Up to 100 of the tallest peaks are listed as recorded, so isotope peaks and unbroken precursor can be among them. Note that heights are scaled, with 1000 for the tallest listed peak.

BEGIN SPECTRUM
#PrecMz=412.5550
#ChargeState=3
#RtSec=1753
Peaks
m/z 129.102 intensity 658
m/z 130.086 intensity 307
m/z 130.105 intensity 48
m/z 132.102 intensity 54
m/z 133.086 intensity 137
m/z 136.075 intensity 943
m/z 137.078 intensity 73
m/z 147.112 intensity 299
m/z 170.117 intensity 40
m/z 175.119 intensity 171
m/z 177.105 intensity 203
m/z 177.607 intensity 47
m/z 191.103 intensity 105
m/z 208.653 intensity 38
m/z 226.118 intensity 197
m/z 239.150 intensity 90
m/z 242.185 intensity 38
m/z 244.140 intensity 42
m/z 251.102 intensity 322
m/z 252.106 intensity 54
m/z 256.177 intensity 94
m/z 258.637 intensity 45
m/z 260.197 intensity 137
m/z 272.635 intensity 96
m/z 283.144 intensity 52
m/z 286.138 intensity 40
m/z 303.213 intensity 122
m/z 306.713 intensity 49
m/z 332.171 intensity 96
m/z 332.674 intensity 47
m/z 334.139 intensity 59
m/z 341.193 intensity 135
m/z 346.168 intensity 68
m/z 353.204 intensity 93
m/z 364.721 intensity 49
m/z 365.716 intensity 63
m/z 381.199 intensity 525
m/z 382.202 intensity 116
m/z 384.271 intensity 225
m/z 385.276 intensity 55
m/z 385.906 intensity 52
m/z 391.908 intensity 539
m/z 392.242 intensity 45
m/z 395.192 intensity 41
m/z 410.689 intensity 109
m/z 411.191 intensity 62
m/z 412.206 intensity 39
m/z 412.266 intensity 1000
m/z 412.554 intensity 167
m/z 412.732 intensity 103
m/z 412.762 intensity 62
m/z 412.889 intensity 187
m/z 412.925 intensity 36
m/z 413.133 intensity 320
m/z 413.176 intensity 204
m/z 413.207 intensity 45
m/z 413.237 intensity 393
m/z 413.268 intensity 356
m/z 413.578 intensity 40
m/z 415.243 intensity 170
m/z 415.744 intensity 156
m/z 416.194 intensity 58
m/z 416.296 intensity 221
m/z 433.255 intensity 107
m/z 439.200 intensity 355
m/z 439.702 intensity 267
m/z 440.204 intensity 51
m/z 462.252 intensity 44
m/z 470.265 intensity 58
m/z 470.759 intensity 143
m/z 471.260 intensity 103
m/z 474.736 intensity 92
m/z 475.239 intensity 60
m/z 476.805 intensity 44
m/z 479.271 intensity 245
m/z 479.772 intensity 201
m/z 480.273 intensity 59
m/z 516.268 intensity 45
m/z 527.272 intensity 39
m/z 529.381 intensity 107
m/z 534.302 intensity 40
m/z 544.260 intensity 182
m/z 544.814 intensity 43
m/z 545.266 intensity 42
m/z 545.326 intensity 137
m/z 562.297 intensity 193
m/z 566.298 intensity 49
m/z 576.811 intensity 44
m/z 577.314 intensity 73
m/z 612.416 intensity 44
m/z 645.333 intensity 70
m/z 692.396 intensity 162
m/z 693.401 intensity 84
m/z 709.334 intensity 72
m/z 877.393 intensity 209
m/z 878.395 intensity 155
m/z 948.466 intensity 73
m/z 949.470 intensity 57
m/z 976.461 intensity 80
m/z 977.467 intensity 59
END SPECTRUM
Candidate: RSHYFEGVLK
Est. probability: 99%
Modified residues: none; Molecular formula: C57H86N16O15; Monoisotopic mass: 1234.6459 Da; Precursor mass error: -2.2 ppm; Bonds covered: 8 of 9; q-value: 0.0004; Protein match: 5'-AMP-activated protein kinase subunit gamma-1 (PRKAG1, P54619); Taxon: Homo sapiens; Precursor neutral mass: 1234.643 Da; Order not fixed by the main ion series: R1-S2
Matched peaks: [(129.102, "y1-H2O"), (130.086, "y1-NH3"), (130.105, "y1-H2O M+1"), (136.075, "imm. Y"), (137.078, "imm. Y M+1"), (147.112, "y1"), (191.103, "b3^2"), (242.185, "y2-H2O"), (244.140, "b2"), (260.197, "y2"), (272.635, "b4^2"), (286.138, "int(EGV)"), (334.139, "int(FEG)"), (346.168, "b5^2"), (353.204, "a3"), (381.199, "b3"), (382.202, "b3 M+1"), (410.689, "b6^2"), (411.191, "b6^2 M+1"), (412.554, "parent^3"), (412.889, "parent^3 M+1"), (439.200, "b7^2"), (439.702, "b7^2 M+1"), (440.204, "b7^2 M+2"), (516.268, "a4"), (544.260, "b4"), (545.266, "b4 M+1"), (545.326, "y5"), (692.396, "y6"), (693.401, "y6 M+1"), (877.393, "b7"), (878.395, "b7 M+1"), (948.466, "a8"), (949.470, "a8 M+1"), (976.461, "b8"), (977.467, "b8 M+1")]
Likely interfering peptide: RLYEM[Oxidation]ILKR, charge 3, m/z 413.24; its peaks: y1 175.119, y2 303.213, y3 416.296, b3 433.255, y4 529.381, b4 562.297, b5 709.334

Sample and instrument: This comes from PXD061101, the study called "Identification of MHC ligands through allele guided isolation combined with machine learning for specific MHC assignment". Derived from Homo sapiens. Protease treatment was omitted before the peptides were measured. The mass spectrometer used was Q Exactive, with HCD as the fragmentation method.